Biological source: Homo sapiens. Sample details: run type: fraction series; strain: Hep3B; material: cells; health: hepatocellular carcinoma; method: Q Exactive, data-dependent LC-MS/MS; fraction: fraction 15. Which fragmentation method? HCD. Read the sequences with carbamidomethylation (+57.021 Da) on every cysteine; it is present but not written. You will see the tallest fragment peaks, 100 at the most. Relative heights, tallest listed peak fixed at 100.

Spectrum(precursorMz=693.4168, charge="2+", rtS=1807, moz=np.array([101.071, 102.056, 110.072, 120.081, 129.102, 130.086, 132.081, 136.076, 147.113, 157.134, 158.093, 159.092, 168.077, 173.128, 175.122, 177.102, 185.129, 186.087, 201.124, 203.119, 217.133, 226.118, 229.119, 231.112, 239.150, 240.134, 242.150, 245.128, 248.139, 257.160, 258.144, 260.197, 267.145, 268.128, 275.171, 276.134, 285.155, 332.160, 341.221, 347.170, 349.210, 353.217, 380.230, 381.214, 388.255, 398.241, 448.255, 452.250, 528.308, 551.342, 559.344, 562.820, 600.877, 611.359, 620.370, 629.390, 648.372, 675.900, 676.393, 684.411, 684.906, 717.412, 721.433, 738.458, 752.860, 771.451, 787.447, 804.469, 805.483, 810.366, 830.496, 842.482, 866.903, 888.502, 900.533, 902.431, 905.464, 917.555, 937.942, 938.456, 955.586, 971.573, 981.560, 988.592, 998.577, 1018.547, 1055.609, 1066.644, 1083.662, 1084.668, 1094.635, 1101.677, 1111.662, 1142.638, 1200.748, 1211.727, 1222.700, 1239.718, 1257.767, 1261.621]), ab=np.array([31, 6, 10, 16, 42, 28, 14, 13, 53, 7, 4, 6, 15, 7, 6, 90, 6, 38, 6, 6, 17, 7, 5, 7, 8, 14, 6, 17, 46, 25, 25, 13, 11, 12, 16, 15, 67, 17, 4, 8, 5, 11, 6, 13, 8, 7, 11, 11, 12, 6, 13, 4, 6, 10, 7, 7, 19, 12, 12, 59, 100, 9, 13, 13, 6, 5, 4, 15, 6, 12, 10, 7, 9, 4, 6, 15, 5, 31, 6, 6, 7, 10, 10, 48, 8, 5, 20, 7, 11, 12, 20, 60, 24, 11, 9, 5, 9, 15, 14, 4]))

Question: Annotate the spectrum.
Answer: 147.11 [y1], 275.17 [y2], 388.26 [y3], 648.37 [y5], 804.47 [y6], 917.56 [y7], 988.59 [y8], 1101.68 [y9], 551.34 [y9^2], 1200.75 [y10], 600.88 [y10^2], 1257.77 [y11], 629.39 [y11^2], 186.09 [b2], 285.16 [b3], 398.24 [b4], 738.46 [b7], 998.58 [b9], 1111.66 [b10], 1239.72 [b11], 620.37 [b11^2], 129.10 [y1-H2O], 130.09 [y1-NH3], 258.14 [y2-NH3], 787.45 [y6-NH3], 900.53 [y7-NH3], 971.57 [y8-NH3], 168.08 [b2-H2O], 267.15 [b3-H2O], 268.13 [b3-NH3], 380.23 [b4-H2O], 381.21 [b4-NH3], 452.25 [b5-NH3], 721.43 [b7-NH3], 1094.64 [b10-NH3], 1222.70 [b11-NH3], 611.36 [b11-H2O^2], 101.07 [a1], 158.09 [a2], 257.16 [a3], 1083.66 [a10], 1211.73 [a11], 684.41 [precursor-H2O^2], 684.91 [precursor-NH3^2], 157.13 [internal-LA-CO], 185.13 [internal-LA], 242.15 [internal-LQ], 136.08 [imm. Y], 1084.67 [a10 M+1]

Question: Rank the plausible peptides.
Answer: QGVLALRPYLQK 0.99
Looks chimeric with: PFSPQLSAPITTK, charge 2, m/z 693.88; its peaks: 245.13 [b2], 332.16 [b3], 349.21 [y3], 559.34 [y5], 717.41 [y7], 830.50 [y8], 1055.61 [y10], 1142.64 [y11]